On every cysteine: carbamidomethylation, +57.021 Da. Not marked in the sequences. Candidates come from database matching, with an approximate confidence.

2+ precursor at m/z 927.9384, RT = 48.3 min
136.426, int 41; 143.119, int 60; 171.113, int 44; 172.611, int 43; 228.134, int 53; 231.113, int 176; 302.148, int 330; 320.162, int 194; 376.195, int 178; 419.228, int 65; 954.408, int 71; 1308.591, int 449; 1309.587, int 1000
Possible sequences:
  FTAVQPGSISSGMTDGSGR [probable]
Mods: none; Molecular formula: C76H123N23O29S; Calculated monoisotopic mass: 1853.8578 Da; Precursor mass error: +2.4 ppm; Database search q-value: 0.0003
Labelled peaks: 143.119 int AV-CO, 171.113 int AV, 228.134 int VQ, 231.113 b_2-H2O, 302.148 b_3-H2O, 320.162 b_3, 376.195 y_4, 419.228 b_4, 1308.591 y_14

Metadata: Sample organism: Microbacterium sp. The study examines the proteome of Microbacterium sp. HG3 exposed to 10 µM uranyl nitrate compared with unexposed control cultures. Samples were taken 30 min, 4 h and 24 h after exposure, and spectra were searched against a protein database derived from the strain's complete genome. Sample conditions: strain: HG3. Digestion of the proteins employed trypsin. Data were collected on Q Exactive HF.